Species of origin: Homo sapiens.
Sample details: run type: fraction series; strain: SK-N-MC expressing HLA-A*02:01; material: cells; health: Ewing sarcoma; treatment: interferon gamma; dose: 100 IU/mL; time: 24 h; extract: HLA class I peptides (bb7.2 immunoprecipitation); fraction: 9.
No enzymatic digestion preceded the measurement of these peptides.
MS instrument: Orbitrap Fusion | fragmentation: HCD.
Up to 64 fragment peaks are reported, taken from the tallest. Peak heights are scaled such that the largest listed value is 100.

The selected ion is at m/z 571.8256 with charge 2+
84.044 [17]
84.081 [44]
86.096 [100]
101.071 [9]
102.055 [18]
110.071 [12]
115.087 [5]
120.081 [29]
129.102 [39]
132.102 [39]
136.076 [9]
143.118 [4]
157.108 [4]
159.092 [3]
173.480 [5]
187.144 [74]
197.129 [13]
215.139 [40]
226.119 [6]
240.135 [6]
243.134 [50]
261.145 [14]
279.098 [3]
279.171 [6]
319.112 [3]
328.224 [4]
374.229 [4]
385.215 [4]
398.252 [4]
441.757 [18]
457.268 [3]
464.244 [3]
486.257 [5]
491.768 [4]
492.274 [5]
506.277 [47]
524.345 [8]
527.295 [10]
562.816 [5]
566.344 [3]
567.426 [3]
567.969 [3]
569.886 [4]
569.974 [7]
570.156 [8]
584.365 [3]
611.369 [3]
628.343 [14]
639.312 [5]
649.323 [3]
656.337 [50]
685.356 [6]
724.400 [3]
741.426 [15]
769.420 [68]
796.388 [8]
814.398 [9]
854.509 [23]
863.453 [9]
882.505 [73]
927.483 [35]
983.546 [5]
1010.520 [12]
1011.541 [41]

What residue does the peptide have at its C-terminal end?
That is leucine or isoleucine (L/I).

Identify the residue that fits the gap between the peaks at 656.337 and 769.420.
Difference 113.083, in line with leucine or isoleucine (L/I) (residue mass 113.084).

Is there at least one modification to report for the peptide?
None to report.

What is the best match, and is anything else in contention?
RQIEELLEL
Assignment confidence: confident, 99%

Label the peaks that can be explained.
[(132.102, "y1"), (261.145, "y2"), (374.229, "y3"), (398.252, "b3"), (527.295, "b4"), (656.337, "b5"), (769.420, "b6"), (385.215, "b6(2+)"), (882.505, "b7"), (441.757, "b7(2+)"), (1011.541, "b8"), (506.277, "b8(2+)"), (243.134, "y2-H2O"), (639.312, "b5-NH3"), (628.343, "a5"), (741.426, "a6"), (854.509, "a7"), (562.816, "parent-H2O(2+)"), (84.044, "immonium E-H2O"), (86.096, "immonium L/I"), (101.071, "immonium Q"), (102.055, "immonium E")]
Likely interfering peptide: TLLEKDYFL (2+, m/z 571.31): b2 215.139, y2 279.171, b3 328.224, b4 457.268, y5 685.356, y6 814.398, b7 863.453, y7 927.483, b8 1010.520